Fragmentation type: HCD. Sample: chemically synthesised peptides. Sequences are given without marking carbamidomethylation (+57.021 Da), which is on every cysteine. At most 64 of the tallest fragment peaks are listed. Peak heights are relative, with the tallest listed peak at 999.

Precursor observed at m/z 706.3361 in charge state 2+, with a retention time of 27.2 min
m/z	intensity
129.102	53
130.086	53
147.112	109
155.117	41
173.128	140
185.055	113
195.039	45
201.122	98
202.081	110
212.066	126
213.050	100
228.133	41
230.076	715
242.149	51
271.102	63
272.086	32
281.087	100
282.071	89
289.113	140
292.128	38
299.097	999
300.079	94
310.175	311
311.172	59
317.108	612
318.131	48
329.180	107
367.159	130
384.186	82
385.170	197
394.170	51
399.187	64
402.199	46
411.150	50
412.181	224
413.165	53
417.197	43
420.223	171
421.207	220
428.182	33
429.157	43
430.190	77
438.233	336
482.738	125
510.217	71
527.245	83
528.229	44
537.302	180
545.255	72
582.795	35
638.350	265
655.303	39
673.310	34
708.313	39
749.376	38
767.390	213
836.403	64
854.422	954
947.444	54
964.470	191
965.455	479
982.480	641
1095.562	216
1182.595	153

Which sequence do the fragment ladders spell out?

The precursor ion (m/z 706.3361, charge 2+) has a neutral mass of 1410.658 Da.

y series, C-terminal end first, starting from the mass of water plus a proton (19.018):
y1 147.112: +128.094 = K
y2 310.175: +163.063 = Y
y3 438.233: +128.058 = Q
y4 537.302: +99.069 = V
y5 638.350: +101.048 = T
y6 767.390: +129.040 = E
y7 854.422: +87.032 = S
y8 982.480: +128.058 = Q
y9 1095.562: +113.082 = L/I
y10 1182.595: +87.033 = S
Step from the last y ion to MH+: 229.07 = a gap (could be D + N, in either order)

b ions in order from the N-terminus, measured from a proton (1.007):
b2 230.076: +229.069 = a gap (could be D + N, in either order)
b3 317.108: +87.032 = S
b4 430.190: +113.082 = L/I

Together the steps give <229.069>SLQSETVQYK, with each open stretch written as its mass. Mass does not tell L from I, so L stands for either.

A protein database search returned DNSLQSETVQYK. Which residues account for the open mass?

229.069 = DN (calculated 229.070)
Whole peptide: calculated 1410.663 Da, measured 1410.658.

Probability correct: 99%
Assignments:
m/z 129.102: y1-H2O
m/z 130.086: y1-NH3
m/z 147.112: y1
m/z 173.128: internal SL-CO
m/z 201.122: internal SL
m/z 202.081: a2
m/z 212.066: b2-H2O
m/z 213.050: b2-NH3
m/z 228.133: internal VQ
m/z 230.076: b2
m/z 242.149: internal LQ
m/z 289.113: a3
m/z 292.128: internal QY
m/z 299.097: b3-H2O
m/z 300.079: b3-NH3
m/z 310.175: y2
m/z 311.172: internal SLQ-H2O
m/z 317.108: b3
m/z 318.131: internal SET
m/z 329.180: internal SLQ
m/z 402.199: a4
m/z 412.181: b4-H2O
m/z 413.165: b4-NH3
m/z 417.197: internal SETV
m/z 420.223: y3-H2O
m/z 421.207: y3-NH3
m/z 430.190: b4
m/z 438.233: y3
m/z 482.738: y8-H2O(2+)
m/z 537.302: y4
m/z 582.795: y10-H2O(2+)
m/z 638.350: y5
m/z 749.376: y6-H2O
m/z 767.390: y6
m/z 836.403: y7-H2O
m/z 854.422: y7
m/z 964.470: y8-H2O
m/z 965.455: y8-NH3
m/z 982.480: y8
m/z 1095.562: y9
m/z 1182.595: y10